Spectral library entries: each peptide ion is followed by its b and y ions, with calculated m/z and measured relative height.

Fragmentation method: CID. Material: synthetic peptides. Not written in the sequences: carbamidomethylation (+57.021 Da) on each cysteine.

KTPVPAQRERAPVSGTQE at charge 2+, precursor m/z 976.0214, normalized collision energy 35
m/z: 426.271 Int.: 0.013 b4
m/z: 521.220 Int.: 0.051 y5
m/z: 582.336 Int.: 0.038 b10²⁺
m/z: 617.854 Int.: 0.038 b11²⁺
m/z: 714.863 Int.: 0.026 y13²⁺
m/z: 715.915 Int.: 0.077 b13²⁺
m/z: 717.341 Int.: 0.167 y7
m/z: 722.420 Int.: 0.026 b7
m/z: 759.431 Int.: 0.038 b14²⁺
m/z: 763.390 Int.: 0.308 y14²⁺
m/z: 788.378 Int.: 0.205 y8
m/z: 812.924 Int.: 0.026 y15²⁺
m/z: 838.466 Int.: 0.141 b16²⁺
m/z: 861.450 Int.: 0.654 y16²⁺
m/z: 878.521 Int.: 0.077 b8
m/z: 902.495 Int.: 0.603 b17²⁺
m/z: 911.974 Int.: 0.641 y17²⁺
m/z: 944.480 Int.: 1.000 y9
m/z: 1007.563 Int.: 0.256 b9
m/z: 1073.522 Int.: 0.115 y10
m/z: 1163.664 Int.: 0.115 b10
m/z: 1229.623 Int.: 0.026 y11
m/z: 1234.702 Int.: 0.064 b11
m/z: 1525.772 Int.: 0.051 y14
m/z: 1721.893 Int.: 0.051 y16

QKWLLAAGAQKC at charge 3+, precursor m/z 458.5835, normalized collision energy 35
m/z: 179.048 Int.: 0.149 y1
m/z: 253.623 Int.: 0.064 y4²⁺
m/z: 257.161 Int.: 0.021 b2
m/z: 282.134 Int.: 0.128 y5²⁺
m/z: 307.143 Int.: 0.064 y2
m/z: 317.652 Int.: 0.489 y6²⁺
m/z: 335.208 Int.: 0.064 b5²⁺
m/z: 353.171 Int.: 0.213 y7²⁺
m/z: 370.726 Int.: 0.298 b6²⁺
m/z: 406.245 Int.: 0.809 b7²⁺
m/z: 409.713 Int.: 0.043 y8²⁺
m/z: 435.202 Int.: 0.489 y3
m/z: 443.240 Int.: 0.085 b3
m/z: 470.274 Int.: 0.106 b9²⁺
m/z: 506.239 Int.: 0.234 y4
m/z: 534.303 Int.: 0.064 b10²⁺
m/z: 556.324 Int.: 0.021 b4
m/z: 559.295 Int.: 0.043 y10²⁺
m/z: 563.261 Int.: 1.000 y5
m/z: 598.351 Int.: 0.553 b11²⁺
m/z: 623.342 Int.: 0.021 y11²⁺
m/z: 634.298 Int.: 0.255 y6
m/z: 669.408 Int.: 0.085 b5
m/z: 705.335 Int.: 0.106 y7
m/z: 740.445 Int.: 0.128 b6
m/z: 811.482 Int.: 0.043 b7

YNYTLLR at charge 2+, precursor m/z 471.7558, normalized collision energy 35
m/z: 175.119 Int.: 0.050 y1
m/z: 278.114 Int.: 0.490 b2
m/z: 288.203 Int.: 0.100 y2
m/z: 333.203 Int.: 0.020 y5²⁺
m/z: 401.287 Int.: 0.210 y3
m/z: 441.177 Int.: 0.140 b3
m/z: 502.335 Int.: 0.380 y4
m/z: 542.225 Int.: 0.030 b4
m/z: 655.309 Int.: 0.020 b5
m/z: 665.398 Int.: 1.000 y5
m/z: 768.393 Int.: 0.020 b6
m/z: 779.441 Int.: 0.100 y6

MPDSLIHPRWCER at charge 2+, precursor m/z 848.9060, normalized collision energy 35
m/z: 520.746 Int.: 0.030 y7²⁺
m/z: 544.244 Int.: 0.030 b5
m/z: 577.288 Int.: 0.010 y8²⁺
m/z: 633.830 Int.: 0.020 y9²⁺
m/z: 650.271 Int.: 0.050 y4
m/z: 657.328 Int.: 0.020 b6
m/z: 677.346 Int.: 1.000 y10²⁺
m/z: 734.859 Int.: 0.300 y11²⁺
m/z: 761.850 Int.: 0.010 b12²⁺
m/z: 783.386 Int.: 0.020 y12²⁺
m/z: 794.387 Int.: 0.100 b7
m/z: 806.373 Int.: 0.020 y5
m/z: 903.425 Int.: 0.050 y6
m/z: 1040.484 Int.: 0.020 y7
m/z: 1047.540 Int.: 0.020 b9
m/z: 1522.693 Int.: 0.050 b12

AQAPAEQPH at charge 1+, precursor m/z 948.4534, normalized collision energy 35
m/z: 381.188 Int.: 0.080 y3
m/z: 439.230 Int.: 0.020 b5
m/z: 510.231 Int.: 0.100 y4
m/z: 568.273 Int.: 0.080 b6
m/z: 581.268 Int.: 0.030 y5
m/z: 678.321 Int.: 1.000 y6
m/z: 696.331 Int.: 0.610 b7
m/z: 749.358 Int.: 0.410 y7
m/z: 793.384 Int.: 0.070 b8

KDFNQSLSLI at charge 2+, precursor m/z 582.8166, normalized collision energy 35
m/z: 244.129 Int.: 0.014 b2
m/z: 245.186 Int.: 0.246 y2
m/z: 332.218 Int.: 0.232 y3
m/z: 391.198 Int.: 0.072 b3
m/z: 417.211 Int.: 0.029 b7²⁺
m/z: 445.302 Int.: 0.072 y4
m/z: 505.241 Int.: 0.116 b4
m/z: 517.269 Int.: 0.710 b9²⁺
m/z: 532.334 Int.: 0.246 y5
m/z: 633.299 Int.: 0.362 b5
m/z: 660.393 Int.: 0.072 y6
m/z: 720.331 Int.: 0.130 b6
m/z: 774.436 Int.: 0.087 y7
m/z: 833.415 Int.: 1.000 b7
m/z: 920.447 Int.: 0.812 b8
m/z: 921.504 Int.: 0.420 y8
m/z: 1033.531 Int.: 0.855 b9

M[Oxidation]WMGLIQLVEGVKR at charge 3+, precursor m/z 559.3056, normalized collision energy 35
m/z: 175.119 Int.: 0.022 y1
m/z: 294.677 Int.: 0.011 y5²⁺
m/z: 303.214 Int.: 0.011 y2
m/z: 334.122 Int.: 0.077 b2
m/z: 344.211 Int.: 0.022 y6²⁺
m/z: 400.753 Int.: 0.033 y7²⁺
m/z: 402.282 Int.: 0.011 y3
m/z: 459.304 Int.: 0.088 y4
m/z: 465.162 Int.: 0.176 b3
m/z: 521.324 Int.: 0.198 y9²⁺
m/z: 522.184 Int.: 0.044 b4
m/z: 577.866 Int.: 0.055 y10²⁺
m/z: 588.346 Int.: 0.110 y5
m/z: 606.377 Int.: 1.000 y11²⁺
m/z: 635.268 Int.: 0.055 b5
m/z: 671.897 Int.: 0.692 y12²⁺
m/z: 687.415 Int.: 0.088 y6
m/z: 748.352 Int.: 0.022 b6
m/z: 764.937 Int.: 0.132 y13²⁺
m/z: 800.499 Int.: 0.055 y7
m/z: 876.411 Int.: 0.044 b7
m/z: 928.557 Int.: 0.033 y8
m/z: 989.495 Int.: 0.022 b8
m/z: 1041.641 Int.: 0.011 y9

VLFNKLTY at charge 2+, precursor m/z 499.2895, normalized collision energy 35
m/z: 182.081 Int.: 0.170 y1
m/z: 213.160 Int.: 0.280 b2
m/z: 283.129 Int.: 0.110 y2
m/z: 360.228 Int.: 0.040 b3
m/z: 393.213 Int.: 0.060 y6²⁺
m/z: 396.213 Int.: 0.010 y3
m/z: 408.753 Int.: 0.040 b7²⁺
m/z: 449.755 Int.: 0.030 y7²⁺
m/z: 474.271 Int.: 0.010 b4
m/z: 524.308 Int.: 0.020 y4
m/z: 602.366 Int.: 0.030 b5
m/z: 638.351 Int.: 0.100 y5
m/z: 715.450 Int.: 0.110 b6
m/z: 785.419 Int.: 1.000 y6
m/z: 816.498 Int.: 0.410 b7
m/z: 898.503 Int.: 0.040 y7

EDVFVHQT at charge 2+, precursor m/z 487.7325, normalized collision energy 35
m/z: 245.077 Int.: 0.100 b2
m/z: 248.124 Int.: 0.120 y2
m/z: 316.164 Int.: 0.130 y5²⁺
m/z: 344.145 Int.: 0.120 b3
m/z: 365.698 Int.: 0.140 y6²⁺
m/z: 385.183 Int.: 1.000 y3
m/z: 423.211 Int.: 0.010 y7²⁺
m/z: 428.203 Int.: 0.170 b7²⁺
m/z: 590.282 Int.: 0.110 b5
m/z: 631.320 Int.: 0.930 y5
m/z: 727.341 Int.: 0.030 b6
m/z: 730.388 Int.: 0.130 y6
m/z: 855.400 Int.: 0.050 b7

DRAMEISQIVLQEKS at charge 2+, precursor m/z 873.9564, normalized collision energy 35
m/z: 343.172 Int.: 0.010 b3
m/z: 363.187 Int.: 0.060 y3
m/z: 466.219 Int.: 0.040 b8²⁺
m/z: 472.774 Int.: 0.010 y8²⁺
m/z: 474.213 Int.: 0.100 b4
m/z: 491.246 Int.: 0.070 y4
m/z: 516.290 Int.: 0.020 y9²⁺
m/z: 522.761 Int.: 0.110 b9²⁺
m/z: 572.295 Int.: 0.090 b10²⁺
m/z: 572.832 Int.: 0.020 y10²⁺
m/z: 603.255 Int.: 0.210 b5
m/z: 604.330 Int.: 0.320 y5
m/z: 628.837 Int.: 0.040 b11²⁺
m/z: 637.354 Int.: 0.110 y11²⁺
m/z: 692.866 Int.: 0.030 b12²⁺
m/z: 703.398 Int.: 0.200 y6
m/z: 716.340 Int.: 0.300 b6
m/z: 738.392 Int.: 0.010 y13²⁺
m/z: 757.388 Int.: 0.170 b13²⁺
m/z: 803.372 Int.: 0.140 b7
m/z: 816.483 Int.: 0.910 y7
m/z: 821.435 Int.: 0.060 b14²⁺
m/z: 931.430 Int.: 0.310 b8
m/z: 944.541 Int.: 0.030 y8
m/z: 1031.573 Int.: 0.180 y9
m/z: 1044.514 Int.: 0.610 b9
m/z: 1143.583 Int.: 1.000 b10
m/z: 1144.657 Int.: 0.500 y10
m/z: 1256.667 Int.: 0.690 b11
m/z: 1273.700 Int.: 0.030 y11
m/z: 1384.725 Int.: 0.430 b12
m/z: 1404.740 Int.: 0.020 y12
m/z: 1475.777 Int.: 0.040 y13
m/z: 1513.768 Int.: 0.440 b13

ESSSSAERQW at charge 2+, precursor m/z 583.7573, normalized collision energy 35
m/z: 205.097 Int.: 0.414 y1
m/z: 217.082 Int.: 0.061 b2
m/z: 304.114 Int.: 0.030 b3
m/z: 333.156 Int.: 0.232 y2
m/z: 345.172 Int.: 0.030 y5²⁺
m/z: 388.688 Int.: 0.030 y6²⁺
m/z: 391.146 Int.: 0.051 b4
m/z: 417.683 Int.: 0.081 b8²⁺
m/z: 432.204 Int.: 0.121 y7²⁺
m/z: 475.720 Int.: 0.303 y8²⁺
m/z: 478.178 Int.: 0.081 b5
m/z: 481.712 Int.: 0.111 b9²⁺
m/z: 489.257 Int.: 0.959 y3
m/z: 519.236 Int.: 0.051 y9²⁺
m/z: 549.215 Int.: 0.121 b6
m/z: 618.299 Int.: 1.000 y4
m/z: 678.258 Int.: 0.091 b7
m/z: 689.337 Int.: 0.748 y5
m/z: 776.369 Int.: 0.606 y6
m/z: 834.359 Int.: 0.242 b8
m/z: 863.401 Int.: 0.151 y7
m/z: 950.433 Int.: 0.192 y8
m/z: 962.417 Int.: 0.485 b9